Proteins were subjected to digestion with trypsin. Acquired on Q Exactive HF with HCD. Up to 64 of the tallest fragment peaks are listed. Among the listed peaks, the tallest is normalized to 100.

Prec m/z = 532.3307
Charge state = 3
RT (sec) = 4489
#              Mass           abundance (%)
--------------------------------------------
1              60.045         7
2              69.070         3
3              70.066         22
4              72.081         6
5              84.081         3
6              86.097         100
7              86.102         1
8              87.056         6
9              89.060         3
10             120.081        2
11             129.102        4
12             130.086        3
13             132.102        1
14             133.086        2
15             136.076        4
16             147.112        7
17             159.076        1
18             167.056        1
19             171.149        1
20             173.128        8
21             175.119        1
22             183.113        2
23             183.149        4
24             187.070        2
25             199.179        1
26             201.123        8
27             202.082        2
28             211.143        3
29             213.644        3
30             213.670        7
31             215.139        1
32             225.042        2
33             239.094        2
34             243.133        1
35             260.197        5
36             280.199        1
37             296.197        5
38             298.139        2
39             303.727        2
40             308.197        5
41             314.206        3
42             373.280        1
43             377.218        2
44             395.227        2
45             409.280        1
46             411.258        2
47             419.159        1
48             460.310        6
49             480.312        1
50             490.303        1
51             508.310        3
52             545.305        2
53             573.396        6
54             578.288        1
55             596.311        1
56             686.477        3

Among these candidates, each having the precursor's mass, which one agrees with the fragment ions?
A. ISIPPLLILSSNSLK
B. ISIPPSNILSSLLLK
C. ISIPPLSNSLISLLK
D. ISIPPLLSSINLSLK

Best fit: C
Series b and y, matched ions: 6 for A, 8 for B, 10 for C and 7 for D.

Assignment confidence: 99%
Assigned peaks: 60.045 (imm. S); 70.066 (imm. P); 84.081 (imm. K-NH3); 86.097 (imm. L/I); 87.056 (imm. N); 129.102 (y1-H2O+); 130.086 (y1-NH3+); 147.112 (y1+); 173.128 (a2+); 183.113 (b2-H2O+); 183.149 (internal IP-CO); 201.123 (b2+); 202.082 (internal SN); 211.143 (internal IP); 260.197 (y2+); 296.197 (b3-H2O+); 308.197 (internal IPP); 314.206 (b3+); 373.280 (y3+); 395.227 (internal SIPP); 411.258 (b4+); 460.310 (y4+); 480.312 (a5+); 490.303 (b5-H2O+); 508.310 (b5+); 573.396 (y5+); 686.477 (y6+)